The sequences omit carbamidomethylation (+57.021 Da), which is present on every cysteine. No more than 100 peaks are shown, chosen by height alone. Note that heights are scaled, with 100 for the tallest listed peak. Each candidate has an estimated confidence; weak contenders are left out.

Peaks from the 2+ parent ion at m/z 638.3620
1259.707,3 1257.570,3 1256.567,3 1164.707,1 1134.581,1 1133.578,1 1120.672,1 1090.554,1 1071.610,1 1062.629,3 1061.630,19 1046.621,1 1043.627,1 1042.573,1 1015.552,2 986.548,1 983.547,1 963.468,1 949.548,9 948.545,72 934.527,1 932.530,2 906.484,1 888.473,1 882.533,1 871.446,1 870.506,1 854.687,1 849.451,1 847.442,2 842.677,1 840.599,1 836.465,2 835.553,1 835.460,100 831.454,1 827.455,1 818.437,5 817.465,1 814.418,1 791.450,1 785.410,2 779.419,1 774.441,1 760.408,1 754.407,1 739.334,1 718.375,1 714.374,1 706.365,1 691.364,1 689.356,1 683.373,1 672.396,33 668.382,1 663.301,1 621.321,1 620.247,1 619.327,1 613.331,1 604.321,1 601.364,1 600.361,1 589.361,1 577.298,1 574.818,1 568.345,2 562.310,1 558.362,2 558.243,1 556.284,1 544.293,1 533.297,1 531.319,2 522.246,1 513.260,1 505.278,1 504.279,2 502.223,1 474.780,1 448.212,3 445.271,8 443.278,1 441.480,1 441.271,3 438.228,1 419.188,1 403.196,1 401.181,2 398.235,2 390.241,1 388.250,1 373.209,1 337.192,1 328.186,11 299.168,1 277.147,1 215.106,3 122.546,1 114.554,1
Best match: DVILYNLGIGAK
Assignment confidence: confident
Modified residues: none
Calculated monoisotopic mass: 1274.7234 Da
Error: -11.0 ppm
Taxon: Periconia digitata
Observed mass: 1274.709 Da
Fragment matches: y4 at 388.250; y5 at 445.271; y6 at 558.362; y7 at 672.396; y8 at 835.460; y9 at 948.545; y9 2+ at 474.780; y10 at 1061.630; y10 2+ at 531.319; b2 at 215.106; b3 at 328.186; b4 at 441.271; b5 at 604.321; b6 at 718.375; b7 at 831.454; b8 at 888.473; y8-NH3 at 818.437; b7-NH3 at 814.418; b8-NH3 at 871.446; b9-H2O at 983.547; int GIGA at 299.168; int NLGI at 398.235; int ILYN at 504.279; int ILYN iso1 at 505.278; y8 iso1 at 836.465; y9 iso1 at 949.548; y10 iso1 at 1062.629

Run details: The sample derives from Periconia digitata. Protease used: trypsin. MS instrument: timsTOF Pro.